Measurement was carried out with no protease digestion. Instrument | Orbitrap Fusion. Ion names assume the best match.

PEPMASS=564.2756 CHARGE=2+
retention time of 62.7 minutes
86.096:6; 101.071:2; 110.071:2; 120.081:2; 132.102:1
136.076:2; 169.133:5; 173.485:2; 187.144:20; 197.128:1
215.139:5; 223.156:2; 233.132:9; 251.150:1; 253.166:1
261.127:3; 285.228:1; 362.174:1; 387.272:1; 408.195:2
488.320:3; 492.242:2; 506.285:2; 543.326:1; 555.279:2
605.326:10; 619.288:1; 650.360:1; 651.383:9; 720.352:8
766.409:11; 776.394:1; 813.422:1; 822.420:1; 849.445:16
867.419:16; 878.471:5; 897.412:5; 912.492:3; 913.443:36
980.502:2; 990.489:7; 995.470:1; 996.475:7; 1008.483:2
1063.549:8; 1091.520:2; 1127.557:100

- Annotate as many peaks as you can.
  492.242 y(4); 605.326 y(5); 720.352 y(6); 867.419 y(7); 980.502 y(8); 261.127 b(2); 408.195 b(3); 1008.483 b(8); 197.128 b(2)-CH4SO; 233.132 a(2); 86.096 imm L/I; 120.081 imm F

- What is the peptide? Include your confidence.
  {"M[+15.9949]LFDIREST": 0.99}
Apparently also in the isolation window: TIM[+15.9949]DYTRVL, 2+, precursor 564.29. Ions: 132.102 y(1); 215.139 b(2); 362.174 b(3); 387.272 y(3); 488.320 y(4); 651.383 y(5); 766.409 y(6); 897.412 b(7); 913.443 y(7)